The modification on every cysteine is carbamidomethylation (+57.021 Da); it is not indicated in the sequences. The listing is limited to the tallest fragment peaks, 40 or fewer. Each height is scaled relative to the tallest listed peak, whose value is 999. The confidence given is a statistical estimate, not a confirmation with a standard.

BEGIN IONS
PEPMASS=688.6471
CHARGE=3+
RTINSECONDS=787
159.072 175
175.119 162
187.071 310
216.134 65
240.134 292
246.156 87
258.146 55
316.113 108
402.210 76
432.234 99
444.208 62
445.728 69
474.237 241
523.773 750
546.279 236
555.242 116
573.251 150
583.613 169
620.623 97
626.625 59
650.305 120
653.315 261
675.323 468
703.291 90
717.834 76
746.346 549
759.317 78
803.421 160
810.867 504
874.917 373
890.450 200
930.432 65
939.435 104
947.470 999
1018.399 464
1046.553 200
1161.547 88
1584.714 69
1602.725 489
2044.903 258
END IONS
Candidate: DAEKEGEGSDVGSKENWAR (prob. 0.99)
Calculated monoisotopic mass: 2062.9192 Da
Precursor mass error: +0.1 ppm
Matched intensity: 88%
Bond coverage: 16 of 18
Source protein: Amidohydrolase 3 domain-containing protein (SMACR_06116, A0A8S9A1Y2)
Residues: 167-185
Neutral mass: 2062.919 Da
Labelled peaks: y1 = 175.119, y2 = 246.156, y3 = 432.234, y4 = 546.279, y5 = 675.323, y6 = 803.421, y6++ = 402.210, y7 = 890.450, y7++ = 445.728, y8 = 947.470, y8++ = 474.237, y9++ = 523.773, y12++ = 653.315, y13++ = 717.834, y14++ = 746.346, y15++ = 810.867, y16++ = 874.917, y16+++ = 583.613, y17++ = 939.435, y17+++ = 626.625, y18+++ = 650.305, b2 = 187.071, b3 = 316.113, b4 = 444.208, b5 = 573.251, b7 = 759.317, b10 = 1018.399, y15-H2O = 1602.725, b5-H2O = 555.242, internal SK = 216.134, internal EK-H2O = 240.134, internal EK = 258.146

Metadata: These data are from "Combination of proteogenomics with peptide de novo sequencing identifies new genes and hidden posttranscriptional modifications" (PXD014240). Species: Sordaria macrospora. Mycelium ground in liquid nitrogen, buffer extraction, ethanol precipitation, trypsin or GluC digestion; fractionated peptides on Ultimate 3000 nanoLC with Q Exactive HF, or unfractionated on Orbitrap Fusion Lumos for label-free quantification and PRM; PEAKS searches. Recorded for this sample: strain: R19027 (wild type); genotype: wild type; genome: PRJNA391581; material: mycelium; time: 7 days; medium: BMM liquid medium; method: trypsin digestion, pH 8. Protease for the digest: trypsin.